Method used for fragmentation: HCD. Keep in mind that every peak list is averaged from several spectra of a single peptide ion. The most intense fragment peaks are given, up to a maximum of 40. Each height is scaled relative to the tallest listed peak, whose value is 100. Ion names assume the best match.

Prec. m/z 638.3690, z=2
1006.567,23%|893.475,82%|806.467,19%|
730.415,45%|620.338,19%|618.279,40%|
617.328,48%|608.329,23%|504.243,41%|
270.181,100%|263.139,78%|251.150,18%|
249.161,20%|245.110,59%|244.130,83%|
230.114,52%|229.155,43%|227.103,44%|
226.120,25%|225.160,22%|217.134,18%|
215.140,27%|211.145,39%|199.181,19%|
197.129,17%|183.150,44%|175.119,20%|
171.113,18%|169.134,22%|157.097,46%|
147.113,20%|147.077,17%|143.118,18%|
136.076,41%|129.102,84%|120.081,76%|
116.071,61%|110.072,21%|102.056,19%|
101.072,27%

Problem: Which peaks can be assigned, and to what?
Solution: y1 (147.113), y4 (504.243), y5 (617.328), y6 (730.415), y7 (893.475), y8 (1006.567), b2 (157.097), b3 (270.181), a2 (129.102), immonium E (102.056), immonium Y (136.076)

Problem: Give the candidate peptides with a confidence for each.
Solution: GVLLYLLNNEK
Certainty: 0.99

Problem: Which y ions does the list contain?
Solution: y1, y4, y5, y6, y7 and y8.

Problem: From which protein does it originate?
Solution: Formate dehydrogenase-O major subunit (fdoG, P32176), residues 286 to 296.

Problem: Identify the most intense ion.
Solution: m/z 270.181, ion b3, the first 3 residues (GVL), charge 1+.